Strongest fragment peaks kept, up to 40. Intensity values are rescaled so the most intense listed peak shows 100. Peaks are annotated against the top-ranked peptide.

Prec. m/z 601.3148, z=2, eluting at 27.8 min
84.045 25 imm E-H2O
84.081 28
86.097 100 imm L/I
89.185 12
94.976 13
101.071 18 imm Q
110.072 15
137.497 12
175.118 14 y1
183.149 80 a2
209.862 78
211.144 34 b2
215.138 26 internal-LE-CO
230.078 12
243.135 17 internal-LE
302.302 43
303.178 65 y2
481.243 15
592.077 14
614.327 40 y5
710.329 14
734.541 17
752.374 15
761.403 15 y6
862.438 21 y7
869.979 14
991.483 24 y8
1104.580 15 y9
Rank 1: PLETFPVDQR, 99%
Modifications: none
Formula: C54H84N14O17
Monoisotopic mass: 1200.6139 Da
Measured neutral mass: 1200.615 Da
Order taken from the database: P6-D8

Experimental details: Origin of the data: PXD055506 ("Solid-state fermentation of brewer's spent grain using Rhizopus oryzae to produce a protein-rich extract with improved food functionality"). Species listed for the study: Hordeum vulgare and Rhizopus arrhizus. Sample details: treatment: solid-state fermentation with Rhizopus oryzae; material: brewer's spent grain. Cleavage enzyme: trypsin. MS/MS on Q Exactive HF, fragmentation by HCD.